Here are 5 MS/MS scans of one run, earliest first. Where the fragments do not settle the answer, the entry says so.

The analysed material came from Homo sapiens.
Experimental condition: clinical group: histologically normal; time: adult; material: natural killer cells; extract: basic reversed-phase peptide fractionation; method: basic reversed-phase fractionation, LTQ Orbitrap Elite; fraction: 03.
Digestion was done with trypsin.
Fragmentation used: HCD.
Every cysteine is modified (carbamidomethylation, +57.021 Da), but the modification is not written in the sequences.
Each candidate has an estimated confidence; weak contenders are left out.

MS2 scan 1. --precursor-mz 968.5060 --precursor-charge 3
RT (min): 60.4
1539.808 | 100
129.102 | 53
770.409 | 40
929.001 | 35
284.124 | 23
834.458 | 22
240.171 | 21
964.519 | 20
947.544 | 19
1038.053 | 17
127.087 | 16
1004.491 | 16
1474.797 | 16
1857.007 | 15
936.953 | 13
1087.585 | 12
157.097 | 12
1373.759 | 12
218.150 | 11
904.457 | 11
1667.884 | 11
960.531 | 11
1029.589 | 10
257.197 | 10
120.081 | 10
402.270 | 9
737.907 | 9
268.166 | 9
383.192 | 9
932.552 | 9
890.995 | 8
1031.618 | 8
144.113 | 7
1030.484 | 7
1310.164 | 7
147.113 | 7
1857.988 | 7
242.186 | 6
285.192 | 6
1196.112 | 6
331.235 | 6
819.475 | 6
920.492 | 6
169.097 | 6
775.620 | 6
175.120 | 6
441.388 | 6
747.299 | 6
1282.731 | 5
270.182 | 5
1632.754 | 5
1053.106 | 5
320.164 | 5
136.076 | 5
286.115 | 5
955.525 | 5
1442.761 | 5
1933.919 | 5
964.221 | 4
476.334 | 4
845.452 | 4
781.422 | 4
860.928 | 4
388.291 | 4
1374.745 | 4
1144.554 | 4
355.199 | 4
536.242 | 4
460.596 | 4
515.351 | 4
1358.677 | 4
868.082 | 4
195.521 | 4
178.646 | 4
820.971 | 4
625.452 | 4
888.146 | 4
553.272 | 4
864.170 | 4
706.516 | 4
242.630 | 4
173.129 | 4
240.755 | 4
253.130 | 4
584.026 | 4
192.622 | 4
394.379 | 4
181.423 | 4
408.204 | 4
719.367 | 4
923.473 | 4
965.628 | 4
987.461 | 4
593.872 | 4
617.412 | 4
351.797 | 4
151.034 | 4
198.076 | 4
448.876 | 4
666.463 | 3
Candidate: (+43.01)-KLGNNCVFAPADVTSEKDVQTALALAK
Assignment confidence: 0.70
Other candidates: K(+43.01)LGNNCVFAPADVTSEKDVQTALALAK, 0.25
Source protein: 3-hydroxyacyl-CoA dehydrogenase type-2 (HSD17B10, Q99714)
Matched peaks (top candidate): 147.113 [y_1+ +K], 218.150 [y_2+ +A], 331.235 [y_3+ +L], 402.270 [y_4+ +A], 515.351 [y_5+ +L], 1029.589 [y_10+], 1373.759 [y_13+ +SEK], 1474.797 [y_14+ +T], 737.907 [y_14++], 1857.007 [y_18+], 929.001 [y_18++], 964.519 [y_19++ +A], 1038.053 [y_20++ +F], 1087.585 [y_21++ +V], 1310.164 [y_25++], 285.192 [b_2+ +(+43.01)-KL], 1144.554 [b_10+], 129.102 [y_1-H2O+], 920.492 [y_18-NH3++], 268.166 [b_2-NH3+], 553.272 [b_5-NH3+], 1030.484 [b_9-NH3+], 144.113 [a_1+], 257.197 [a_2+], 284.124 [PAD internal], 286.115 [GNN internal], 383.192 [PADV internal], 120.081 [Imm-F]

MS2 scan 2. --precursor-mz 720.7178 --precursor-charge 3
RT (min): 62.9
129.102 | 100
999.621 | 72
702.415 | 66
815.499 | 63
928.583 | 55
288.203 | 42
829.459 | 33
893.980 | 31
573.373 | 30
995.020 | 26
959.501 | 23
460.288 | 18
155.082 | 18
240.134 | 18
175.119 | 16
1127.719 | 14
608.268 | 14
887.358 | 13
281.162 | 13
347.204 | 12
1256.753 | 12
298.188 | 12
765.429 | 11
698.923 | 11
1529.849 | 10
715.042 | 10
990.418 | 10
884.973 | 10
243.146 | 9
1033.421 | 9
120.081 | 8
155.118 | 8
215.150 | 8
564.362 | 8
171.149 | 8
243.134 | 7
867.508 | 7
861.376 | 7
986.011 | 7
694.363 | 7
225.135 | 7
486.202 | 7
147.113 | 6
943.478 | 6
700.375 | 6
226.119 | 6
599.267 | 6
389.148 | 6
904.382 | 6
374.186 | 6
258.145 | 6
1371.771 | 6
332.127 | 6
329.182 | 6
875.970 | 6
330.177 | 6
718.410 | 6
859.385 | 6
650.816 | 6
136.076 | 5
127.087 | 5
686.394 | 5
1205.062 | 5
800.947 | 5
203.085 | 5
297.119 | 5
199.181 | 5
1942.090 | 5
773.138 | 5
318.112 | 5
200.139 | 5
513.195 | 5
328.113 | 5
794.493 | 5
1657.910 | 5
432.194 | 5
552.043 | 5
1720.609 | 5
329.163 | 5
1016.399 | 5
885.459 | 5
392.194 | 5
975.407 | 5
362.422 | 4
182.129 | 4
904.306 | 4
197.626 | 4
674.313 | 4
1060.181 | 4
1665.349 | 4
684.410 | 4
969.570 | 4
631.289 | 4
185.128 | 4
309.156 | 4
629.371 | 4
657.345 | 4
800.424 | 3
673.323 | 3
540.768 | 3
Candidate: (+43.01)-KAMEGAGTDEKALIEILATR
Assignment confidence: 0.99
Modified residues: carbamylation on the N-terminus
Formula: C91H158N26O32S
Bond coverage: 17 of 19
Source protein: Annexin A6 (ANXA6, P08133)
Matched peaks: 175.119 [y_1+ +R], 347.204 [y_3+ +AT], 460.288 [y_4+ +L], 573.373 [y_5+ +I], 702.415 [y_6+ +E], 815.499 [y_7+ +I], 928.583 [y_8+ +L], 999.621 [y_9+ +A], 1127.719 [y_10+ +K], 564.362 [y_10++], 1256.753 [y_11+ +E], 686.394 [y_12++ +D], 1529.849 [y_14+ +GT], 765.429 [y_14++], 800.947 [y_15++ +A], 1657.910 [y_16+ +G], 829.459 [y_16++], 893.980 [y_17++ +E], 959.501 [y_18++ +M], 995.020 [y_19++ +A], 243.146 [b_2+ +(+43.01)-KA], 374.186 [b_3+ +M], 631.289 [b_6+ +EGA], 904.382 [b_9+ +GTD], 1033.421 [b_10+ +E], 673.323 [b_13++ +KAL], 330.177 [y_3-NH3+], 684.410 [y_6-H2O+], 884.973 [y_17-H2O++], 885.459 [y_17-NH3++], 986.011 [y_19-H2O++], 225.135 [b_2-H2O+], 226.119 [b_2-NH3+], 486.202 [b_4-NH3+], 887.358 [b_9-NH3+], 1016.399 [b_10-NH3+], 608.268 [b_12-NH3++], 215.150 [a_2+], 715.042 [precursor-NH3+++], 185.128 [AL internal], 200.139 [KA internal], 203.085 [AM internal], 240.134 [EK-H2O internal], 243.134 [IE internal], 258.145 [EK internal], 318.112 [MEG internal], 329.182 [EKA internal], 332.127 [AME internal], 389.148 [AMEG internal]

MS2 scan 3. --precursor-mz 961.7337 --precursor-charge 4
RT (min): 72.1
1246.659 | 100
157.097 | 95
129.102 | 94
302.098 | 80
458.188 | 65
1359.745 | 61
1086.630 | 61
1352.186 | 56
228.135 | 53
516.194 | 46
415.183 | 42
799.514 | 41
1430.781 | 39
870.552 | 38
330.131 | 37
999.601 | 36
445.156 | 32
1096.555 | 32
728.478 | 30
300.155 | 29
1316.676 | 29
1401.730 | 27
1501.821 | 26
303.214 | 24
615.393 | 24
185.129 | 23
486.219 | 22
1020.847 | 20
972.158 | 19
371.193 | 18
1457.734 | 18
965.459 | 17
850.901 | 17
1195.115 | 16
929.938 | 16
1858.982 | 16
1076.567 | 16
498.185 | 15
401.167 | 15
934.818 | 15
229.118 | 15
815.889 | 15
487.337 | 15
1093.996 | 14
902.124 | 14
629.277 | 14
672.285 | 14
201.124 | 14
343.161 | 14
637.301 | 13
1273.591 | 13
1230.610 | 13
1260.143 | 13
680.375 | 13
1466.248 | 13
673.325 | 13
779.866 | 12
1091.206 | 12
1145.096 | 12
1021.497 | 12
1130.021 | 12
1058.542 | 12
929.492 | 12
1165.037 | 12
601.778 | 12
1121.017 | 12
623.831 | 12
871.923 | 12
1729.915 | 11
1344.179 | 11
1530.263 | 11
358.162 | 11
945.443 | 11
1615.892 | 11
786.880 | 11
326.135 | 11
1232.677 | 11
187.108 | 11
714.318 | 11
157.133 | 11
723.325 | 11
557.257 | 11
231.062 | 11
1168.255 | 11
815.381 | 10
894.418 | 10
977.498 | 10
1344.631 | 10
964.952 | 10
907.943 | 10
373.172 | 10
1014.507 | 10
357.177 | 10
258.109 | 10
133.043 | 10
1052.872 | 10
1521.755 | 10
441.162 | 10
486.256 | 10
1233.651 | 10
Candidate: (+43.01)-LADDVDLEQVANETHGHVGADLAALCSEAALQAIRK
Assignment confidence: 0.99
Modified residues: carbamylation on the N-terminus
Formula: C161H263N49O58S
Bond coverage: 26 of 35
Source protein: Transitional endoplasmic reticulum ATPase (VCP, P55072)
Matched peaks: 303.214 [y_2+ +RK], 487.337 [y_4+ +AI], 615.393 [y_5+ +Q], 728.478 [y_6+ +L], 799.514 [y_7+ +A], 870.552 [y_8+ +A], 999.601 [y_9+ +E], 1086.630 [y_10+ +S], 1246.659 [y_11+ +C], 623.831 [y_11++], 1359.745 [y_12+ +L], 680.375 [y_12++], 1430.781 [y_13+ +A], 1501.821 [y_14+ +A], 1729.915 [y_16+ +DL], 929.492 [y_18++ +GA], 1195.115 [y_23++], 1316.676 [y_25++ +NE], 1352.186 [y_26++ +A], 1401.730 [y_27++ +V], 934.818 [y_27+++], 977.498 [y_28+++ +Q], 1530.263 [y_29++ +E], 1096.555 [y_31+++ +DL], 157.097 [b_1+ +(+43.01)-L], 228.135 [b_2+ +A], 343.161 [b_3+ +D], 458.188 [b_4+ +D], 557.257 [b_5+ +V], 672.285 [b_6+ +D], 1521.755 [y_29-NH3++], 129.102 [a_1+], 157.133 [LA-CO internal], 185.129 [LA internal], 201.124 [DL-CO internal], 229.118 [DL internal], 231.062 [DD internal], 258.109 [EQ internal], 300.155 [ADL internal], 302.098 [ADD internal], 330.131 [DDV internal], 357.177 [EQV internal], 358.162 [DLE internal], 371.193 [LEQ internal], 401.167 [ADDV internal], 445.156 [DDVD internal], 486.219 [DLEQ internal], 133.043 [Imm-C(cam)]

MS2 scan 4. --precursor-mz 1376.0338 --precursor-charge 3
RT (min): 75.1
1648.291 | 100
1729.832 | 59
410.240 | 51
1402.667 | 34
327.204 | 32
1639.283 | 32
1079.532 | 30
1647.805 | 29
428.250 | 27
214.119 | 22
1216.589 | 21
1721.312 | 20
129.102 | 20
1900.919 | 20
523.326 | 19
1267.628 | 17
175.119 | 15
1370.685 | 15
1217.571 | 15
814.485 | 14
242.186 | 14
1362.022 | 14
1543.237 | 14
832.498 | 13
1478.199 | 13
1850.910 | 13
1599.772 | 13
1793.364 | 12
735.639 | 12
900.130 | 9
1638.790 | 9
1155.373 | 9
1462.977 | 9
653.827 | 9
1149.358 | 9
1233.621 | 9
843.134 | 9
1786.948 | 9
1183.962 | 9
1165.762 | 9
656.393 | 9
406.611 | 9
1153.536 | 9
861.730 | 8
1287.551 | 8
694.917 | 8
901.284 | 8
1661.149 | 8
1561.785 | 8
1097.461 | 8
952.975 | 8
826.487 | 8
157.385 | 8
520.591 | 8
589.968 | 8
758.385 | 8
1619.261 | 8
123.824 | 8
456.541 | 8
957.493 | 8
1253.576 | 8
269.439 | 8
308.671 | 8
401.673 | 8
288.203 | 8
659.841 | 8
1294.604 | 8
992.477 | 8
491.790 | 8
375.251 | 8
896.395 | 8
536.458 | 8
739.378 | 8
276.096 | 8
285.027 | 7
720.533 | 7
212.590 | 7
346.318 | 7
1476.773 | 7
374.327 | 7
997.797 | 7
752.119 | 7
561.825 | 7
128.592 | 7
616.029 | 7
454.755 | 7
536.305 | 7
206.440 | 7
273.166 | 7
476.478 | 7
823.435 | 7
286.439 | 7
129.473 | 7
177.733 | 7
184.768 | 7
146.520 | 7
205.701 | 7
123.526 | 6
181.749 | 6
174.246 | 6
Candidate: (+43.01)-GILTLKYPIEHGIITNWDDMEKIWHHTFYNELR
Assignment confidence: 0.90
Modified residues: carbamylation on the N-terminus
Formula: C191H281N49O52S
Bond coverage: 13 of 32
Matched peaks: 175.119 [y_1+ +R], 288.203 [y_2+ +L], 1079.532 [y_8+], 1216.589 [y_9+ +H], 1402.667 [y_10+ +W], 758.385 [y_11++ +I], 1217.571 [y_18++], 1478.199 [y_23++], 1647.805 [y_26++ +PIE], 1793.364 [y_28++ +KY], 214.119 [b_2+ +(+43.01)-GI], 327.204 [b_3+ +L], 428.250 [b_4+ +T], 832.498 [b_7+ +LKY], 1638.790 [y_26-H2O++], 1639.283 [y_26-NH3++], 410.240 [b_4-H2O+], 523.326 [b_5-H2O+], 814.485 [b_7-H2O+], 1233.621 [b_21-NH3++]

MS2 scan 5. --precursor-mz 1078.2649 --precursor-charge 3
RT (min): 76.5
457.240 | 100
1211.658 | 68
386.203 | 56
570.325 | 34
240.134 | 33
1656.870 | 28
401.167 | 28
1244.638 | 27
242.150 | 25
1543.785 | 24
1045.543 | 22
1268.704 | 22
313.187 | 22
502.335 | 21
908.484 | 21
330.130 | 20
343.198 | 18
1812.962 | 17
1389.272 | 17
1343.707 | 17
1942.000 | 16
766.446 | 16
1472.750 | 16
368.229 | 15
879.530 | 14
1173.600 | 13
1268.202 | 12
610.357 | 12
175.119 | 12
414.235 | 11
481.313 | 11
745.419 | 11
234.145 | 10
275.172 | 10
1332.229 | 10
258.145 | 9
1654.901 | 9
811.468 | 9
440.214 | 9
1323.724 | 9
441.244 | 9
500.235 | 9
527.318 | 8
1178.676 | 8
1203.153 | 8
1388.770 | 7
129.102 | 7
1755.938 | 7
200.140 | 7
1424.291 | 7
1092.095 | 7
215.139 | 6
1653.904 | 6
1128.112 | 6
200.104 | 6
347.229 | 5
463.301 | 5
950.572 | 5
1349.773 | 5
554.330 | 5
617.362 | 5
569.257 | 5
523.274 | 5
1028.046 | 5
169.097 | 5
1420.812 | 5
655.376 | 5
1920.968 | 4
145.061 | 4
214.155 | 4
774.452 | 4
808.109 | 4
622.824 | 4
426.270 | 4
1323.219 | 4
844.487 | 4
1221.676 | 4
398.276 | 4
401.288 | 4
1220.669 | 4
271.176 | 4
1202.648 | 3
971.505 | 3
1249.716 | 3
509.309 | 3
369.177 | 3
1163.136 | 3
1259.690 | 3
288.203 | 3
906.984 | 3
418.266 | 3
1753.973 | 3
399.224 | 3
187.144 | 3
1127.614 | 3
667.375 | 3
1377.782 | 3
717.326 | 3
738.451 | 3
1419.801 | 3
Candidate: (+43.01)-TLQALQIPAAKLEGVLAEVAQHYQDTLIR
Assignment confidence: 0.99
Modified residues: carbamylation on the N-terminus
Formula: C144H238N40O44
Bond coverage: 27 of 28
Source protein: Ras GTPase-activating-like protein IQGAP1 (IQGAP1, P46940)
Matched peaks: 175.119 [y_1+ +R], 288.203 [y_2+ +I], 401.288 [y_3+ +L], 502.335 [y_4+ +T], 617.362 [y_5+ +D], 745.419 [y_6+ +Q], 908.484 [y_7+ +Y], 1045.543 [y_8+ +H], 523.274 [y_8++], 1173.600 [y_9+ +Q], 1244.638 [y_10+ +A], 622.824 [y_10++], 1343.707 [y_11+ +V], 1472.750 [y_12+ +E], 1543.785 [y_13+ +A], 1656.870 [y_14+ +L], 1755.938 [y_15+ +V], 1812.962 [y_16+ +G], 906.984 [y_16++], 1942.000 [y_17+ +E], 971.505 [y_17++], 1028.046 [y_18++ +L], 1092.095 [y_19++ +K], 1127.614 [y_20++ +A], 1211.658 [y_22++ +PA], 1268.202 [y_23++ +I], 1332.229 [y_24++ +Q], 1388.770 [y_25++ +L], 1424.291 [y_26++ +A], 145.061 [b_1+ +(+43.01)-T], 258.145 [b_2+ +L], 386.203 [b_3+ +Q], 457.240 [b_4+ +A], 570.325 [b_5+ +L], 811.468 [b_7+ +QI], 1420.812 [b_13+], 271.176 [y_2-NH3+], 1202.648 [y_22-H2O++], 1203.153 [y_22-NH3++], 1259.690 [y_23-NH3++], 1323.219 [y_24-H2O++], 1323.724 [y_24-NH3++], 240.134 [b_2-H2O+], 369.177 [b_3-NH3+], 440.214 [b_4-NH3+], 169.097 [PA internal], 187.144 [TL-CO internal], 200.104 [QA internal], 200.140 [AK internal], 214.155 [LQ-CO internal], 215.139 [TL internal], 242.150 [LQ internal], 313.187 [LQA internal], 368.229 [PAAK internal], 399.224 [LEGV internal], 426.270 [LQAL internal], 441.244 [QALQ internal], 481.313 [PAAKL internal], 610.357 [PAAKLE internal], 1128.112 [y_20++ M+1], 1268.704 [y_23++ M+1], 1389.272 [y_25++ M+1]